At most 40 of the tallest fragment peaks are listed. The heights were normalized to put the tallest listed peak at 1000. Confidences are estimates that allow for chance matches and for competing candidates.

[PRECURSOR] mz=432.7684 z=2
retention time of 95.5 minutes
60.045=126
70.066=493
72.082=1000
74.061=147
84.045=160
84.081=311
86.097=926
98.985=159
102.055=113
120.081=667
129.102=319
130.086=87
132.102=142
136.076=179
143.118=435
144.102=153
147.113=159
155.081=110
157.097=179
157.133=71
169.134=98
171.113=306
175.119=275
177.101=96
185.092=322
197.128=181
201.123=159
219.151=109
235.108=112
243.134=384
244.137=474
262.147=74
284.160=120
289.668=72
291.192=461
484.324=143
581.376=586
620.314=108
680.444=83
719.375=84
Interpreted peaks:
175.12 y1 +R
484.32 y4 +PVL
581.38 y5 +P
291.19 y5²⁺
680.44 y6 +V
185.09 b2 +SP
284.16 b3 +V
60.05 a1
157.10 a2
169.13 PV-CO internal
197.13 PV internal
70.07 immonium P
72.08 immonium V
86.10 immonium L/I
Call: SPVPPVLR [probable, 95%]
Modified residues: none
Chemical formula: C40H69N11O10
Precursor mass error: -0.7 ppm
Share of listed intensity explained: 49%
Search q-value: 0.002
Measured neutral mass: 863.522 Da

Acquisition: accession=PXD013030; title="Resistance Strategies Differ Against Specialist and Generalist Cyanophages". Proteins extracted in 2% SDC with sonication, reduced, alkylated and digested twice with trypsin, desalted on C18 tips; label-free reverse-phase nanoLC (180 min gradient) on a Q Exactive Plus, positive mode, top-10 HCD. Recorded for this sample: organism: Synechococcus; treatment: uninfected. The protease here was trypsin. Fragmentation by HCD.